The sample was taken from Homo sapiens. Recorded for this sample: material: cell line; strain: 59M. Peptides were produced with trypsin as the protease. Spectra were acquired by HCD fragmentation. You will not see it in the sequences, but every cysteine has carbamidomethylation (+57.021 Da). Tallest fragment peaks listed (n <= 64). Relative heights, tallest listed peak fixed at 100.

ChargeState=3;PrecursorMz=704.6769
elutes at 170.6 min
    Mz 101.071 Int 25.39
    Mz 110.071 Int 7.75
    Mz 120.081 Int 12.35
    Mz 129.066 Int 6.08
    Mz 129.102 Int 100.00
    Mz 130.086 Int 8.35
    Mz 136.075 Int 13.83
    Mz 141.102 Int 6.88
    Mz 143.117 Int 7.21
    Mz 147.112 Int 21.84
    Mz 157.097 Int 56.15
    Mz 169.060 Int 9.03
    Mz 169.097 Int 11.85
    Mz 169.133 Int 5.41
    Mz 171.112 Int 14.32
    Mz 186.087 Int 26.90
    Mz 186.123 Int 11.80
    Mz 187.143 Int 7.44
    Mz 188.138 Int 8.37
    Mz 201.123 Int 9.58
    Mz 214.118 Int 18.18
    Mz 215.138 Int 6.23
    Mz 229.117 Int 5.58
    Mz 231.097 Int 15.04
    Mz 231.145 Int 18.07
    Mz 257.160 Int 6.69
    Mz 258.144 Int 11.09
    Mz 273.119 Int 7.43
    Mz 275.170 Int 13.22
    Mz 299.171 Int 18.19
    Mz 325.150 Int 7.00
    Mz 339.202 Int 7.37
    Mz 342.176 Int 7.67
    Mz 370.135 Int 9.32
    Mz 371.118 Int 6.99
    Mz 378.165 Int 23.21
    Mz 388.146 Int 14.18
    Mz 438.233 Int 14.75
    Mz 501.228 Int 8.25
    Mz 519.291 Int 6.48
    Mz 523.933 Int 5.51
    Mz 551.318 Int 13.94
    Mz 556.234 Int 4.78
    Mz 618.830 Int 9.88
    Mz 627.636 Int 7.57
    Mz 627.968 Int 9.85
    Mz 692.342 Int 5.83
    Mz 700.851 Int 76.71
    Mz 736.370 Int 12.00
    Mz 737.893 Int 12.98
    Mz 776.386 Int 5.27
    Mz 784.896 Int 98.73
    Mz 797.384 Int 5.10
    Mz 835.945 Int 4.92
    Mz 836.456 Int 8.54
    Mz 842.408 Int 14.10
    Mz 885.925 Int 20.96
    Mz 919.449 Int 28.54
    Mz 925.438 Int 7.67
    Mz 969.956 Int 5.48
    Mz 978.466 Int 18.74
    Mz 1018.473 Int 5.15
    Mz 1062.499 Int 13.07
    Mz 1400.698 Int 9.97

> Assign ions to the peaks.
immonium Q 101.07
immonium H 110.07
a1 129.10
y1-NH3 130.09
immonium Y 136.08
int PA-CO 141.10
y1 147.11
b1 157.10
int PA 169.10
int GQ 186.09
a2 186.12
int DI-CO 201.12
b2 214.12
int DI 229.12
y2-H2O 257.16
y2-NH3 258.14
int GQS 273.12
y2 275.17
b3-NH3 325.15
int PLQ 339.20
b3 342.18
int GQSD 388.15
y3 438.23
y4 551.32
y11-NH3++ 692.34
y11++ 700.85
y12++ 736.37
y13-NH3++ 776.39
y13++ 784.90
y6 797.38
y14++ 842.41
y15++ 885.93
y7 925.44
y17-NH3++ 969.96
y17++ 978.47
y8 1062.50
y11 1400.70

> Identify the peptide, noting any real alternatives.
(+43.01)-LGQSDPAPLQHQMDIYQK
ID confidence: 0.99